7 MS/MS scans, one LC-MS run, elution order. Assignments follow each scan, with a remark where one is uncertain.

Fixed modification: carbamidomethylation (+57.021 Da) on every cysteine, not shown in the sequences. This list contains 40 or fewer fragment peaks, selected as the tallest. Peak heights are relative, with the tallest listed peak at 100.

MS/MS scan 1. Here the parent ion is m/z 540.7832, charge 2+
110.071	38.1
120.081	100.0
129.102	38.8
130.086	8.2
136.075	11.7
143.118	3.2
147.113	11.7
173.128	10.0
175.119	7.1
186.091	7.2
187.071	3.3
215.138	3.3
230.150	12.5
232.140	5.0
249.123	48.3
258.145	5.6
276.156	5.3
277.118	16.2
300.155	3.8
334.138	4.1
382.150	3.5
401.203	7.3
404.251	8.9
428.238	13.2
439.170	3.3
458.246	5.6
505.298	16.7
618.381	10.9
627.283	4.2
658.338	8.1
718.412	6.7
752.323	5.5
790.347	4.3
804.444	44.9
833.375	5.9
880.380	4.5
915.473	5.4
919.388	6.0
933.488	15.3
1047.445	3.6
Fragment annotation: {"y1": 147.11, "y2": 276.16, "y3": 404.25, "y4": 505.30, "y5": 618.38, "y7": 804.44, "y8": 933.49, "b2": 277.12, "b3": 334.14, "y1-H2O": 129.10, "y1-NH3": 130.09, "y2-H2O": 258.15, "y8-H2O": 915.47, "y8-H2O^2+": 458.25, "a2": 249.12, "int(EG)": 187.07, "int(IT)": 215.14, "int(TK)": 230.15, "int(GEI)": 300.16, "int(GEIT)": 401.20, "immonium F": 120.08}
Proposed sequence: FEGEITKEK
Assignment confidence: 99%

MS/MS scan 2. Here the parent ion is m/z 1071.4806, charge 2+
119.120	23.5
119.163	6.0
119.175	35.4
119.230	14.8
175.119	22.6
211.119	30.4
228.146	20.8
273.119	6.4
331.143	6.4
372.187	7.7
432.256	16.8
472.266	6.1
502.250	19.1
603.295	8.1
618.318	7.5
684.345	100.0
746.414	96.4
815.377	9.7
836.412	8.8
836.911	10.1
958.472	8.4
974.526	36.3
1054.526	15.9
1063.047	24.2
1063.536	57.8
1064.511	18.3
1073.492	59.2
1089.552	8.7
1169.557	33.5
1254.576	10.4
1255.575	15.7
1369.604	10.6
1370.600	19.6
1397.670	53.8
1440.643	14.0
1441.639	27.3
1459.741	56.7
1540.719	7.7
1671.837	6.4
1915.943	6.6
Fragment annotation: {"y1": 175.12, "y10": 1254.58, "y11": 1369.60, "y12": 1440.64, "b3": 273.12, "b4": 372.19, "y10 isotope": 1255.58}
Proposed sequence: GTNVCAVAN[Deamidated]GGCQQLCLYR
Assignment confidence: 55%
Close rivals: GTNVCAVANGGCQQ[Deamidated]LCLYR, probability 10%; GTNVCAVANGGCQ[Deamidated]QLCLYR, probability 10%

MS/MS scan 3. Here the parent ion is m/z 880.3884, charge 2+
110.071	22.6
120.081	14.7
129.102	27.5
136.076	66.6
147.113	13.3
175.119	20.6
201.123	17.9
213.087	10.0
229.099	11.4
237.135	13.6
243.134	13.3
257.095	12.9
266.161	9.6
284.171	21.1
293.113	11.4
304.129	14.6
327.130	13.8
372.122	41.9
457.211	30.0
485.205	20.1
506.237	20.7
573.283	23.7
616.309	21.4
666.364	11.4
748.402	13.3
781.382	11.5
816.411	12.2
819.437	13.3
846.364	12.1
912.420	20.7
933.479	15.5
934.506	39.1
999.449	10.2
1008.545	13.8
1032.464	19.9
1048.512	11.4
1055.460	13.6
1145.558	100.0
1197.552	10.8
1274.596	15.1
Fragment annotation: {"y1": 147.11, "y5": 616.31, "y7": 846.36, "y9": 1032.46, "y10": 1145.56, "y10^2+": 573.28, "y11": 1274.60, "b4": 485.21, "y1-H2O": 129.10, "b3-H2O": 304.13, "a4": 457.21, "immonium Y": 136.08}
Proposed sequence: ASYYEISVDDGPWEK isolated at M+1
Assignment confidence: 80%

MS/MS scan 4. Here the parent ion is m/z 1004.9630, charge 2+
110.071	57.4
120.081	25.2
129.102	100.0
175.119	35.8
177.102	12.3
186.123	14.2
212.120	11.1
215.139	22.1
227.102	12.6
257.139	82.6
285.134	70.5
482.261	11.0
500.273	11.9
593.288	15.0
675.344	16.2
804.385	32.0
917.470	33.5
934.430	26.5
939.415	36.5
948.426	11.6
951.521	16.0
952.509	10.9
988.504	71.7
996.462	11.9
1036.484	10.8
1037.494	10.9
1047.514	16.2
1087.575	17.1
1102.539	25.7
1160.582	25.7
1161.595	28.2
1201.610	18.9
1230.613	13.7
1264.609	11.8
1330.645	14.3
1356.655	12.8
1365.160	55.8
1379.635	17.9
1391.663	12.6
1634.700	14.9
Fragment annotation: {"y1": 175.12, "y8": 1036.48, "y10": 1264.61, "y11": 1379.64, "precursor-NH3^2+": 996.46, "immonium F": 120.08, "y8 isotope": 1037.49}
Proposed sequence: SKNNWDQ[Deamidated]VDDFNWLAR
Assignment confidence: 50%

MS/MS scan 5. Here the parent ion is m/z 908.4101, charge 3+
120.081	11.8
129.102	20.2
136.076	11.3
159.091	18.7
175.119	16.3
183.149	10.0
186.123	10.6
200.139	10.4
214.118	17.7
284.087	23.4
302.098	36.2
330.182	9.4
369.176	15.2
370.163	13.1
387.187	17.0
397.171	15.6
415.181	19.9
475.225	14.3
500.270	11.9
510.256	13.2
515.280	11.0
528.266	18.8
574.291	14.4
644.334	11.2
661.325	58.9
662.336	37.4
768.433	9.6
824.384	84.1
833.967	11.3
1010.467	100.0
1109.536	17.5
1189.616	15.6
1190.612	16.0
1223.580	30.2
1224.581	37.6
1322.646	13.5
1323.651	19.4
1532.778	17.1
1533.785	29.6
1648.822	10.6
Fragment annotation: {"y1": 175.12, "y7": 768.43, "immonium Y": 136.08}
Proposed sequence: MMMMMSDPAEYSLCYIVNPVSPR isolated at M+1
Assignment confidence: 35%
Close rivals: PCCRFTYLTMTGEEVELCSRGR isolated at M+1, probability 5%

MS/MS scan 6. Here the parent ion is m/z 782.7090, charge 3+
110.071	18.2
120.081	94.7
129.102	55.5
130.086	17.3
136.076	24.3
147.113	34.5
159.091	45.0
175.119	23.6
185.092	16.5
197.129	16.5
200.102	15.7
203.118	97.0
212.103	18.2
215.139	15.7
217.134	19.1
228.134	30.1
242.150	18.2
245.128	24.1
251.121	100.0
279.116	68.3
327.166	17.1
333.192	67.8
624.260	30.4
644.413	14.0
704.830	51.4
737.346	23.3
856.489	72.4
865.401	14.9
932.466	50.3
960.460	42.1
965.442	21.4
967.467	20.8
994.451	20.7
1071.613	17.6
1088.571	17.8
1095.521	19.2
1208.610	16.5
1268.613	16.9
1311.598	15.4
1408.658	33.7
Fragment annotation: -
Proposed sequence: no peptide assigned

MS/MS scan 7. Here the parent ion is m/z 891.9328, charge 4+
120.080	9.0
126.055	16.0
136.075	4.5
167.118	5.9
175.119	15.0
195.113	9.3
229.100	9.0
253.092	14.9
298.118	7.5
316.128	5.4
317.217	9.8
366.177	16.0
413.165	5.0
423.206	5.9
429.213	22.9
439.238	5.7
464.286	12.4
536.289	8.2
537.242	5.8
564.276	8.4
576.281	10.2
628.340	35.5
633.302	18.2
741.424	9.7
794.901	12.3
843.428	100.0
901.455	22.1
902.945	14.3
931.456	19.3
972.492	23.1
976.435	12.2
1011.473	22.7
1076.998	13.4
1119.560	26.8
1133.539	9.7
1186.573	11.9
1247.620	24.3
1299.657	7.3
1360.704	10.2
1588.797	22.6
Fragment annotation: -
Proposed sequence: unidentified

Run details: This one is from Mus musculus. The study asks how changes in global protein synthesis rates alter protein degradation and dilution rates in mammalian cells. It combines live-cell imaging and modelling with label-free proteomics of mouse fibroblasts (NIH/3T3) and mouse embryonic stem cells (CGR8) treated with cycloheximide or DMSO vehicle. Proteins were digested with trypsin. The measurements used Orbitrap Exploris 480 as the mass spectrometer and HCD for fragmentation.